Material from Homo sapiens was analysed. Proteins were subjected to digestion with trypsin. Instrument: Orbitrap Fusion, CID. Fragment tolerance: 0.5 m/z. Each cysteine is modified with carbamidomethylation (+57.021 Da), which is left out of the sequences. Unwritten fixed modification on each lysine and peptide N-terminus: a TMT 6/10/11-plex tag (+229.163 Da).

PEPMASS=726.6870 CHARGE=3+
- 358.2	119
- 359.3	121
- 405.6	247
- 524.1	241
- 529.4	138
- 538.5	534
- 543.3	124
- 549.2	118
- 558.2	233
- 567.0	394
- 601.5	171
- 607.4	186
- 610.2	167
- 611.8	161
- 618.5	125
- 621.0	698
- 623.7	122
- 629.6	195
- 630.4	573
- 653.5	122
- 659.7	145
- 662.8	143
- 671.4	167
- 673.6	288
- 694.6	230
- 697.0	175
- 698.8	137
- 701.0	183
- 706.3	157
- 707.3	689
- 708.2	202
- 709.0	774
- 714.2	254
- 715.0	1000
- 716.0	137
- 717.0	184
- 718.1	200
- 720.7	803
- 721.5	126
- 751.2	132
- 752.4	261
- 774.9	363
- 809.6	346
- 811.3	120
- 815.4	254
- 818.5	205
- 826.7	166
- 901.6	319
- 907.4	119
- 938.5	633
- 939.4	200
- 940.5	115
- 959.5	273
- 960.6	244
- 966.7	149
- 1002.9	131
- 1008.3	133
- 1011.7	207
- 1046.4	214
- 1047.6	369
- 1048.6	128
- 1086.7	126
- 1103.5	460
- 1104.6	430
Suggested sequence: QSLGHGQ[Deamidated]HGSGSGQSPSPSR (prob. 0.98)
Modifications: deamidation on Q7 | Molecular formula: C85[13C]4H141N30[15N]O33 | Mass error: -1.0 ppm | From protein: Hornerin (HRNR, Q86YZ3) | Observed mass: 2177.039 Da
Matched peaks:
358.2 b1
359.3 y3
524.1 y11++
538.5 b8++
543.3 y5
567.0 b9++
621.0 y13++
630.4 y6
714.2 y15++
720.7 precursor-H2O+++
752.4 b5
774.9 b14++
809.6 b6
815.4 y8
818.5 b15++
901.6 b17-H2O++
938.5 b7
939.4 b7 M+1
959.5 y10
1103.5 y12